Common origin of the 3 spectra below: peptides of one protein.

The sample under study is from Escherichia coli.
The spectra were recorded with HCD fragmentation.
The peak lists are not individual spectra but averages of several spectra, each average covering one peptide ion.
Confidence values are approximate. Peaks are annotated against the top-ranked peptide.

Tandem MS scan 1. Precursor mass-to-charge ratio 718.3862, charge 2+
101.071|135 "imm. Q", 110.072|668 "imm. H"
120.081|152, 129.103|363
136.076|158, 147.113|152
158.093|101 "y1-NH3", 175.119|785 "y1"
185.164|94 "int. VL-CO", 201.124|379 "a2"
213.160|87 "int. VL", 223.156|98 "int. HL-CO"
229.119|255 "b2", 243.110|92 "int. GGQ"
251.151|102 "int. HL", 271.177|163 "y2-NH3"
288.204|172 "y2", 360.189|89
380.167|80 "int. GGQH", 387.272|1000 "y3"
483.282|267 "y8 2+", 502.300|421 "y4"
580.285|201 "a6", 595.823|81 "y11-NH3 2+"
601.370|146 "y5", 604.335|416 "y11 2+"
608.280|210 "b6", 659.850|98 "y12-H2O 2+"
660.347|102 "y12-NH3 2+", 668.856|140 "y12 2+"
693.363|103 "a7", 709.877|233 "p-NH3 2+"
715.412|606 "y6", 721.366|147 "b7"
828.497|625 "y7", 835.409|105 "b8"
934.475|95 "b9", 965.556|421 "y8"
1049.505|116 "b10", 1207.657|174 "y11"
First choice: VEGGQHLNVN(deam)VLR [0.99]

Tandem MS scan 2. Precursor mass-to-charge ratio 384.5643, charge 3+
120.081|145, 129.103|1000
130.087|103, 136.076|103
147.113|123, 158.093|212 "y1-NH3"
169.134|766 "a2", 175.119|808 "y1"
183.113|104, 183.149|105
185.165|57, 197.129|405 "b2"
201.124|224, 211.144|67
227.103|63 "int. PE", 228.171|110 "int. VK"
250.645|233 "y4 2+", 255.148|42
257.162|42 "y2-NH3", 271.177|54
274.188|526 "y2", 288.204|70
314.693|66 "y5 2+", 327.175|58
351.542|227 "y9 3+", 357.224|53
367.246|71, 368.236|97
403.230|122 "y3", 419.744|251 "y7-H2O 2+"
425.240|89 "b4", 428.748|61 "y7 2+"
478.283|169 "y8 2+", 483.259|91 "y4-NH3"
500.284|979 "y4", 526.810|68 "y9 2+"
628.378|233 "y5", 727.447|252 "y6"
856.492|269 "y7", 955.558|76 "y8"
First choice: VPVEVKPEVR [0.99]

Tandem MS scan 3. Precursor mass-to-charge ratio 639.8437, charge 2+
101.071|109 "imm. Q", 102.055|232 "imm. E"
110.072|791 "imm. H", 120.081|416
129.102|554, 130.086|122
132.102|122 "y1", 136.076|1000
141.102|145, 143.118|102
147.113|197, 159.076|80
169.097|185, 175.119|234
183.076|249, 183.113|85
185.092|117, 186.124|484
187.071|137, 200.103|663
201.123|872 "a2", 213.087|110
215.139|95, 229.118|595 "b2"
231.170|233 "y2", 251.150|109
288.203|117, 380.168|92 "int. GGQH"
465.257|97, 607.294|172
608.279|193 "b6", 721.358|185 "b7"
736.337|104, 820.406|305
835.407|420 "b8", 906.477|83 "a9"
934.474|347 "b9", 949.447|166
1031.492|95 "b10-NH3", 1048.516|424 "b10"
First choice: VEGGQHLNVNVL [0.99]

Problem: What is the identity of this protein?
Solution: Autonomous glycyl radical cofactor (grcA, P68066).

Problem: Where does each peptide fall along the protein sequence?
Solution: VPVEVKPEVR (57-66), VEGGQHLNVNVL (67-78), VEGGQHLNVNVLR (67-79).

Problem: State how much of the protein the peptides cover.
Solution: In residues: 23 of 127, or 18%.